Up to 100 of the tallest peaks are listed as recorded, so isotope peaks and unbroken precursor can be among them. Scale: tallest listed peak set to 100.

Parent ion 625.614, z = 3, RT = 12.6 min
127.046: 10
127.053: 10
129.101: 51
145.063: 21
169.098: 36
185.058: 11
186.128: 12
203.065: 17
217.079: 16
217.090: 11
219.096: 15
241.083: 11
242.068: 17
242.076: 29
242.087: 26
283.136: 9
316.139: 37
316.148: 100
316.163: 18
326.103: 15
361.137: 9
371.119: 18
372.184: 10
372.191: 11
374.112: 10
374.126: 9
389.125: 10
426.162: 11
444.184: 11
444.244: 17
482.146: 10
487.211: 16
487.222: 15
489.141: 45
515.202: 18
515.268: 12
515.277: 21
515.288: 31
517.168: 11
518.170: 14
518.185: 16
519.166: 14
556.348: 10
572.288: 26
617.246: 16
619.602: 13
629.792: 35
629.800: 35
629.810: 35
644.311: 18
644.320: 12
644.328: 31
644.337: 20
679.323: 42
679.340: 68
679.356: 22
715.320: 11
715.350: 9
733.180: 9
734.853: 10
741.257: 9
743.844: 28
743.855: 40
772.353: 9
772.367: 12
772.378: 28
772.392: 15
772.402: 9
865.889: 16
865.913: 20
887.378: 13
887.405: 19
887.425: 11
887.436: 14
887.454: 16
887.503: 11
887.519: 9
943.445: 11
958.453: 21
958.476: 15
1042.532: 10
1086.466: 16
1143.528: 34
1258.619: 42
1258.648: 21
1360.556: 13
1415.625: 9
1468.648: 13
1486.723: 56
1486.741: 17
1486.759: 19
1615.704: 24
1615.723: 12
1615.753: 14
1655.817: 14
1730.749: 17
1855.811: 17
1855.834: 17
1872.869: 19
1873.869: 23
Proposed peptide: GSDEEVDGKADGAEAKPAE (prob. 0.99)
PTMs: none
Molecular formula: C75H119N21O35
Calculated monoisotopic mass: 1873.8177 Da
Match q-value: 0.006
Source protein: Myosin-9 (MYH9, P35579)
Residues: 1942-1960
Organism: Homo sapiens
Residues the ladder does not order: G1-S2, G8-K9, A18-E19
Ion assignments:
b_2 145.06
y_2 219.10
b_3-H2O 242.08
y_3 316.15
a_4 361.14
b_4-H2O 371.12
b_4 389.13
y_4 444.24
y_5 515.28
b_5 518.17
y_12++ 572.29
b_6 617.25
precursor-H2O+++ 619.60
y_13++ 629.80
y_6 644.33
y_14++ 679.34
y_7 715.35
y_15-H2O++ 734.85
y_15++ 743.86
y_8 772.38
y_17++ 865.89
y_9 887.41
y_10 958.45
b_14 1360.56
y_15 1486.72
y_16 1615.75
y_17 1730.75

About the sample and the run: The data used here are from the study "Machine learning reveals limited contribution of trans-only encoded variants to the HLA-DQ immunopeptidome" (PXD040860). In terms of species, the sample is from Homo sapiens. Conditions of this sample: run type: fraction series; strain: IHW09043; material: HLA-homozygous B lymphoblastoid cells; medium: RPMI with 15% fetal bovine serum and sodium pyruvate; extract: HLA-DQ-bound peptides (SPVL3 antibody affinity eluate); fraction: RP-HPLC fraction 14. The peptides were analyzed without enzymatic digestion. MS instrument: TripleTOF 5600.